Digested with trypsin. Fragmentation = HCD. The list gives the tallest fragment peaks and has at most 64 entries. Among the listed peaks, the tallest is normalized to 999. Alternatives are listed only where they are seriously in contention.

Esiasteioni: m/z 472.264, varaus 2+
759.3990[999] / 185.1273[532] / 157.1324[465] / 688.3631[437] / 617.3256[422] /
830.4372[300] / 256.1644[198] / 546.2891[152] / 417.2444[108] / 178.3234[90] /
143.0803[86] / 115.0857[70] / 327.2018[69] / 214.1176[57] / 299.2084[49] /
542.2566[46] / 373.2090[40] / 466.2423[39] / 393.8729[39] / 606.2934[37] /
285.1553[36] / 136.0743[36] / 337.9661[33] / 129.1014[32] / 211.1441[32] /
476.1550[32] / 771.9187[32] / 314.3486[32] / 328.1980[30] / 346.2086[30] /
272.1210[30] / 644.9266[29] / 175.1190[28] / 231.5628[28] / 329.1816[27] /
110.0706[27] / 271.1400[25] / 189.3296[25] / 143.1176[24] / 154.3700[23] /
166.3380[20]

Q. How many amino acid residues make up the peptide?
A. 10 residues.

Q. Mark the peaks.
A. 346.21 y3, 417.24 y4, 546.29 y5, 617.33 y6, 688.36 y7, 759.40 y8, 830.44 y9, 185.13 b2, 256.16 b3, 327.20 b4, 129.10 y1-H2O, 328.20 y3-H2O, 329.18 y3-NH3, 157.13 a2, 299.21 a4, 115.09 internal AA-CO, 143.08 internal AA, 214.12 internal AAA, 271.14 internal AQA, 285.16 internal AAAA

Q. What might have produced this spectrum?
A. LAAAAEAQAK, 99%

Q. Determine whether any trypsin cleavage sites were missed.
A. Missed cleavages: none.

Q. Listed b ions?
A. b2, b3 and b4.

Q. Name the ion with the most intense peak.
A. That's y8 at m/z 759.3990, in other words the last 8 residues (AAAEAQAK), charge 1+.

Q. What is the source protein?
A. RHTO0S04e07624g1_1 (RHTO0S_04e07624g, A0A061AW96, Rhodotorula toruloides), residues 254 to 263 (not unique: other genes encoding it, 1).